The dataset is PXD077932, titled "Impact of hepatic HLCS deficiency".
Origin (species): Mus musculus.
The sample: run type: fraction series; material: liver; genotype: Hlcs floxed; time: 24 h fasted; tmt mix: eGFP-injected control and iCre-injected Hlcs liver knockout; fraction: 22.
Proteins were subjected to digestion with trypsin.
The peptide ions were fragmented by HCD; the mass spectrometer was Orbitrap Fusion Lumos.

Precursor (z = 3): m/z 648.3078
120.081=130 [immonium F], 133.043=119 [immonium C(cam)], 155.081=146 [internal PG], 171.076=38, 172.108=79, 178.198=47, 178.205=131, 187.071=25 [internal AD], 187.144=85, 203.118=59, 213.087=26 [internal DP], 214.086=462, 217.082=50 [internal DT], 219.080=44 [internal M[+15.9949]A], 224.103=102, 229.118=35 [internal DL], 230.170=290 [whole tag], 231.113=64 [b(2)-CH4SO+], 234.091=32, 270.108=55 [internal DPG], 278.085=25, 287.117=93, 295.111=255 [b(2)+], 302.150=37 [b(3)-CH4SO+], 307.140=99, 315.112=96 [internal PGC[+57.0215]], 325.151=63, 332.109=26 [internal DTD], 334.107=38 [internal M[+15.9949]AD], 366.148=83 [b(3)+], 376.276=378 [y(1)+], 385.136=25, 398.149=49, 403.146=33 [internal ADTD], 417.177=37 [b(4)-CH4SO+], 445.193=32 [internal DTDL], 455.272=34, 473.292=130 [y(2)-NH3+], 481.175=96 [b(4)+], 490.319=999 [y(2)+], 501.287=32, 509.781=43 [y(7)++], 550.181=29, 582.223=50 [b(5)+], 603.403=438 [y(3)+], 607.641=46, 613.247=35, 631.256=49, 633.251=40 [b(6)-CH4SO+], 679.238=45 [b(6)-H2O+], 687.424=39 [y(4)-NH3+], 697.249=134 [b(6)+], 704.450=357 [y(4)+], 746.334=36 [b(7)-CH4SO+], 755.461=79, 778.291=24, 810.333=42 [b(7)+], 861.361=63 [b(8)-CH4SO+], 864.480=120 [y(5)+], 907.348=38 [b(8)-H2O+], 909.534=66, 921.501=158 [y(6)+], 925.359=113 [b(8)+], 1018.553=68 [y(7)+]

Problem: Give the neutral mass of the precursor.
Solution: 1941.902 Da, i.e. (m/z − 1.00728) × 3.

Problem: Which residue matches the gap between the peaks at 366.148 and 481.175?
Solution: That is a gap of 115.027, so it matches aspartate (D) (residue mass 115.027).

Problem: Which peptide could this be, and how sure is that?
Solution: FM[+15.9949]ADTDLDPGC[+57.0215]TLNK[+229.1629]
Probability: 99%
Could also be: none found

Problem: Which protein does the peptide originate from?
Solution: Threonine--tRNA ligase 1, cytoplasmic (Tars1, Q9D0R2), residues 645 to 659.